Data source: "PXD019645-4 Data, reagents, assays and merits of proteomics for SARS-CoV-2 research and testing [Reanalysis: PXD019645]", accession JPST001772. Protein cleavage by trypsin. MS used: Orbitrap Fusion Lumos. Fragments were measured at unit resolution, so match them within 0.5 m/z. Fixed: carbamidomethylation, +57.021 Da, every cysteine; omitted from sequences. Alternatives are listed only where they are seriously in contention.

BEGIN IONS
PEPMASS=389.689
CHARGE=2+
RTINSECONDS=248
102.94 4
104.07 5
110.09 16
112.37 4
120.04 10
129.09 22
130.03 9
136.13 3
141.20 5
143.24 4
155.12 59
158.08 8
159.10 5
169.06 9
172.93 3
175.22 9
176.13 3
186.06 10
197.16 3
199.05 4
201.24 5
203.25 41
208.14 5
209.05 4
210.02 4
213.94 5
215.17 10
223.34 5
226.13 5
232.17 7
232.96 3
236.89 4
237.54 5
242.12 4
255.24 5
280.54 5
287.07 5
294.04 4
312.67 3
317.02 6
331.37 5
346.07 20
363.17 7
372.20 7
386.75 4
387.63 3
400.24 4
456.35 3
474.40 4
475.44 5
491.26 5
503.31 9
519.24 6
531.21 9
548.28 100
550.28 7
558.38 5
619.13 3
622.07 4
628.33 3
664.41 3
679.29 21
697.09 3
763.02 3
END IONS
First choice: VMGQMGR
Match probability: 99%
Chemical formula: C30H55N11O9S2; Calculated mass: 777.3626 Da; Backbone bonds with an ion: 6 of 6; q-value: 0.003; Measured neutral mass: 777.363 Da; Residues whose order the peaks leave open: none
Assigned peaks: M immonium (104.07); y1-NH3 (158.08); y1 (175.22); a2 (203.25); y2-NH3 (215.17); y2 (232.17); y3-NH3 (346.07); y3 (363.17); y4 (491.26); a5 (519.24); y5-NH3 (531.21); y5 (548.28); y6 (679.29)